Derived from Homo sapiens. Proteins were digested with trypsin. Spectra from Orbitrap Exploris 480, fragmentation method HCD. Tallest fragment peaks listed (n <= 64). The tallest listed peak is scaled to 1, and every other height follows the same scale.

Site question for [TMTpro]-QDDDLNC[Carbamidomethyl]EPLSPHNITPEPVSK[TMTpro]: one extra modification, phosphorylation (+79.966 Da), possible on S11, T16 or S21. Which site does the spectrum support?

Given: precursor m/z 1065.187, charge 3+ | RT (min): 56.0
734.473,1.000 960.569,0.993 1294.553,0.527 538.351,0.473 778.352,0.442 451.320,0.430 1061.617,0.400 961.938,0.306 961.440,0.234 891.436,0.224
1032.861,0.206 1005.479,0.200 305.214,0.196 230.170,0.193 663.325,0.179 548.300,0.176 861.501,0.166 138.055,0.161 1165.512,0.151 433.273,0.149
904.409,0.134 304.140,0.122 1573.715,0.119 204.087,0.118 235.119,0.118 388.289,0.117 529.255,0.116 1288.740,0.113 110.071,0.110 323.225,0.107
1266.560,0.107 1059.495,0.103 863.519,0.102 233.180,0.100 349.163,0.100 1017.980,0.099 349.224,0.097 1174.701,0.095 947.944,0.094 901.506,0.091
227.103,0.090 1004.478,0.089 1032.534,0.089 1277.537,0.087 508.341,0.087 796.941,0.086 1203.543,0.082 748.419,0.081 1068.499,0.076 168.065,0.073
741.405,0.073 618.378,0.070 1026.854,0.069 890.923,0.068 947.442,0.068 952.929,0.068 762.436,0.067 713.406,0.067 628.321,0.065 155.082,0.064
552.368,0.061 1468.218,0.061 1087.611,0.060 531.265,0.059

The modification is assigned to S11: [TMTpro]-QDDDLNC[Carbamidomethyl]EPLS[Phospho]PHNITPEPVSK[TMTpro]. y7 at 1061.617, y8 at 1174.701 and y9 at 1288.740 can be matched with the modification on S11, but not with it on T16. Placement on S11 fits y2 at 538.351, y4 at 734.473 and y6 at 960.569; placement on S21 does not.

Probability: 99%
Interpreted peaks: 110.071 is imm H, 227.103 is internal EP, 235.119 is internal PH, 305.214 is intact tag, 349.163 is internal PHN, 433.273 is b1, 451.320 is y1, 538.351 is y2, 548.300 is b2, 663.325 is b3, 713.406 is y10^2+, 734.473 is y4, 778.352 is b4, 863.519 is y5, 891.436 is b5, 901.506 is y14-98^2+, 904.409 is b13-98^2+, 960.569 is y6, 961.440 is b14-98^2+, 961.938 is b14-98^2+ M+1, 1005.479 is b6, 1017.980 is b15-98^2+, 1061.617 is y7, 1068.499 is b16-98^2+, 1165.512 is b7, 1174.701 is y8, 1266.560 is a8, 1277.537 is b8-17, 1288.740 is y9, 1294.553 is b8, 1573.715 is b11-98